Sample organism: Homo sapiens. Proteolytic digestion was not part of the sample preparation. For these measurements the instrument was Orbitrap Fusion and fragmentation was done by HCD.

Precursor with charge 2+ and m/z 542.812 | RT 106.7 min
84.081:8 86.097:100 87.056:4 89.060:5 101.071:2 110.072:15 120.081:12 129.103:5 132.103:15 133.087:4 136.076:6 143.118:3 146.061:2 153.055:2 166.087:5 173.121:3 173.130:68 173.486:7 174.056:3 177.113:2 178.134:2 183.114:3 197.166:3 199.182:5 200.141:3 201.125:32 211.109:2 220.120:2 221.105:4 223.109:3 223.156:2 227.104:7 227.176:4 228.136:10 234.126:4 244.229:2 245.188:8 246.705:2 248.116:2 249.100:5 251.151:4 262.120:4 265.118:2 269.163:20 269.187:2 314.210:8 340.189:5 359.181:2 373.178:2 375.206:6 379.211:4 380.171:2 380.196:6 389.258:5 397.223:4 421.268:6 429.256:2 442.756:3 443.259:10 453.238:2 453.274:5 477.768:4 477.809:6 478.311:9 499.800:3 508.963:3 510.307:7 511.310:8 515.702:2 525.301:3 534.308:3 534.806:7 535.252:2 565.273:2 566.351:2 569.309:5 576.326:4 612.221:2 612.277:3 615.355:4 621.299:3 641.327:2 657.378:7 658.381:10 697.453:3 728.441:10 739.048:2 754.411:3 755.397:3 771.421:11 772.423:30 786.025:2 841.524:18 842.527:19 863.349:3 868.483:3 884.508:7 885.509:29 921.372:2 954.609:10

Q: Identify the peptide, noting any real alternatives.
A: SLLNFLQHL
Confidence in the match: 99%
Alternatives: none close

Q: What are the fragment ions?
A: 132.103 is y1, 269.163 is y2, 397.223 is y3, 510.307 is y4, 657.378 is y5, 771.421 is y6, 884.508 is y7, 442.756 is y7^2, 201.125 is b2, 314.210 is b3, 251.151 is y2-H2O, 379.211 is y3-H2O, 380.196 is y3-NH3, 183.114 is b2-H2O, 173.130 is a2, 199.182 is int. LL-CO, 200.141 is int. LN-CO, 227.176 is int. LL, 228.136 is int. LN, 234.126 is int. NF-CO, 262.120 is int. NF, 375.206 is int. LNF, 86.097 is imm L/I, 87.056 is imm N, 101.071 is imm Q, 110.072 is imm H, 120.081 is imm F

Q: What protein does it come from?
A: General transcription factor IIH subunit 4 (GTF2H4, Q92759), residues 257 to 265.

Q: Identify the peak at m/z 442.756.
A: At m/z 442.756: y7^2, corresponding to the last 7 residues (LNFLQHL), charge 2+.

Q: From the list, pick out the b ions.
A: b2 and b3.